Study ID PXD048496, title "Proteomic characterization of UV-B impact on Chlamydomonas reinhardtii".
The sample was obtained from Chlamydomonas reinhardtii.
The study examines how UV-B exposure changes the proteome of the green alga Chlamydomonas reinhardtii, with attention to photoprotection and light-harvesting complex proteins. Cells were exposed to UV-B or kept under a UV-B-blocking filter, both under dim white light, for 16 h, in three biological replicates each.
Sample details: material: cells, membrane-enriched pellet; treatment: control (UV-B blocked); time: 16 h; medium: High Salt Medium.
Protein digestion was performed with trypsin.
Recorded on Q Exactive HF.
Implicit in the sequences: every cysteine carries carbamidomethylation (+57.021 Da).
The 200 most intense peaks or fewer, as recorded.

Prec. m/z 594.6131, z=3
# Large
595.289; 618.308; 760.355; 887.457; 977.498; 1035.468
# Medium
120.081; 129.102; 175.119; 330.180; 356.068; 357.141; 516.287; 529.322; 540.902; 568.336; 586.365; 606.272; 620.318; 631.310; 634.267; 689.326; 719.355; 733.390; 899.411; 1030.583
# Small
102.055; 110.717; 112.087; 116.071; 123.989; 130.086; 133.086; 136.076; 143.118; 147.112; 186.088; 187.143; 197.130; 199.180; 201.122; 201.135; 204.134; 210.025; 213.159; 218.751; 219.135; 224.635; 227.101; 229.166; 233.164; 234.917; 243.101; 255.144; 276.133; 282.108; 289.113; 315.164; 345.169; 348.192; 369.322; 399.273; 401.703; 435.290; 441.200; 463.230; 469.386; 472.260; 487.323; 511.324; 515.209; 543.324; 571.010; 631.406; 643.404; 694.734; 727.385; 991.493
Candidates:
- IGVCM(+15.99)GIFQEDNVQR	90%
Calculated monoisotopic mass: 1780.8236 Da
Share of listed intensity explained: 21%
Identified fragments: 102.055 = Imm-E; 112.087 = Imm-R-NH3; 120.081 = Imm-F; 143.118 = a2; 175.119 = y1; 516.287 = y4; 606.272 = a6; 631.310 = y5; 634.267 = b6; 760.355 = y6